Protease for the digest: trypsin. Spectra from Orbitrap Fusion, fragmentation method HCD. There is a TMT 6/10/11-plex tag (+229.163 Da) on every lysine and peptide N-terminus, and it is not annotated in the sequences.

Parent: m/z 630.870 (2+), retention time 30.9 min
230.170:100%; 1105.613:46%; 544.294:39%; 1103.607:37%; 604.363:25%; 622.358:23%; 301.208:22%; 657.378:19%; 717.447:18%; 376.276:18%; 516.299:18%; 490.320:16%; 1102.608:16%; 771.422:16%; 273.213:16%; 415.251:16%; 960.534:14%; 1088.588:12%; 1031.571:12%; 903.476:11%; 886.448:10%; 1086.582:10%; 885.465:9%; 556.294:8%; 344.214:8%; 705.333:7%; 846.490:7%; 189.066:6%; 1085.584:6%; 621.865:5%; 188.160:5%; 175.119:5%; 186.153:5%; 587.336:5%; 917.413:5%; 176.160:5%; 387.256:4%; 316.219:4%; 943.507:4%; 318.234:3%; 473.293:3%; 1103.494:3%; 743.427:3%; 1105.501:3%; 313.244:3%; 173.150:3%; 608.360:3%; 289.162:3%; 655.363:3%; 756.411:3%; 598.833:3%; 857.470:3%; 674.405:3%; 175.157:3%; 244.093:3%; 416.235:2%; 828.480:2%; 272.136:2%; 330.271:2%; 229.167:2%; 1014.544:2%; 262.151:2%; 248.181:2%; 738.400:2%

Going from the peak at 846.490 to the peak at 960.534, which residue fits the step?
A gap of 114.044 fits asparagine (N), residue mass 114.043.

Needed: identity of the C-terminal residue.
Lysine [K].

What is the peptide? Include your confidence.
ANELNNK (99%)

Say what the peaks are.
tag ion	230.170
internal NE	244.093
a1	273.213
b1	301.208
y1	376.276
a2	387.256
b2	415.251
y2-NH3	473.293
y2	490.320
a3	516.299
b3	544.294
y3-NH3	587.336
y3	604.363
precursor-H2O 2+	621.865
precursor-NH3 2+	622.358
b4	657.378
y4	717.447
a5	743.427
b5	771.422
y5-H2O	828.480
y5	846.490
a6	857.470
b6	885.465
y6-NH3	943.507
y6	960.534

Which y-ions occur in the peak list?
y1, y2, y3, y4, y5 and y6.

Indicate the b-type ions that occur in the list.
b1, b2, b3, b4, b5 and b6.